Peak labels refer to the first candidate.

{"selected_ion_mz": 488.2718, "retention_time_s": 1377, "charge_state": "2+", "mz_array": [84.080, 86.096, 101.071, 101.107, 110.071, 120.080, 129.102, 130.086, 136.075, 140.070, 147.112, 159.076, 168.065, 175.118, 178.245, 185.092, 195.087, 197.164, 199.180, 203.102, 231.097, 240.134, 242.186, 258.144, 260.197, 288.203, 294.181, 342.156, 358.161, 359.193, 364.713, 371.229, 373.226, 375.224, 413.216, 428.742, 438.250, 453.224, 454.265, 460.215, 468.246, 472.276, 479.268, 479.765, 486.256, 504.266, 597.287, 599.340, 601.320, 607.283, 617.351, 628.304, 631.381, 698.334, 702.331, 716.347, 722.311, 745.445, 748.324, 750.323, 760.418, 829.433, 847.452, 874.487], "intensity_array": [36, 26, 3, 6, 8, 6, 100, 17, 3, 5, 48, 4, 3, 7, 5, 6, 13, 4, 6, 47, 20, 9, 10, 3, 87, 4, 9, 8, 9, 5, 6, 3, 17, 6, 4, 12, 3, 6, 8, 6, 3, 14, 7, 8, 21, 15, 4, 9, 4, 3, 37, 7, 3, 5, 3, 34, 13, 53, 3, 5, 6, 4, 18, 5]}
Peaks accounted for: 147.112 = y1 | 260.197 = y2 | 375.224 = y3 | 504.266 = y4 | 617.351 = y5 | 745.445 = y6 | 373.226 = y6^2 | 874.487 = y7 | 231.097 = b2 | 359.193 = b3 | 472.276 = b4 | 601.320 = b5 | 716.347 = b6 | 829.433 = b7 | 129.102 = y1-H2O | 130.086 = y1-NH3 | 242.186 = y2-H2O | 486.256 = y4-H2O | 599.340 = y5-H2O | 364.713 = y6-NH3^2 | 428.742 = y7-H2O^2 | 454.265 = b4-H2O | 698.334 = b6-H2O | 203.102 = a2 | 479.268 = precursor-H2O^2 | 240.134 = int EK-H2O | 258.144 = int EK | 358.161 = int LED | 371.229 = int EKL | 84.080 = immonium K-NH3 | 86.096 = immonium L/I | 101.107 = immonium K | 479.765 = precursor-H2O^2 M+1
First choice: TEKLEDLK
Reliability: 99%
Lower-ranked matches: nothing close
PTMs: none
Elemental formula: C42H74N10O16
Theoretical neutral mass: 974.5284 Da
Mass error: +0.6 ppm
Share of listed intensity explained: 79%
Cleavages seen: 7 of 7
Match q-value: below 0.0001

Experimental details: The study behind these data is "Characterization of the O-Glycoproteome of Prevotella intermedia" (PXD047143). The analysed material came from Prevotella intermedia ATCC 25611 = DSM 20706. Conditions of this sample: strain: ATCC 25611. The proteins underwent trypsin digestion. Measured on Orbitrap Fusion Lumos.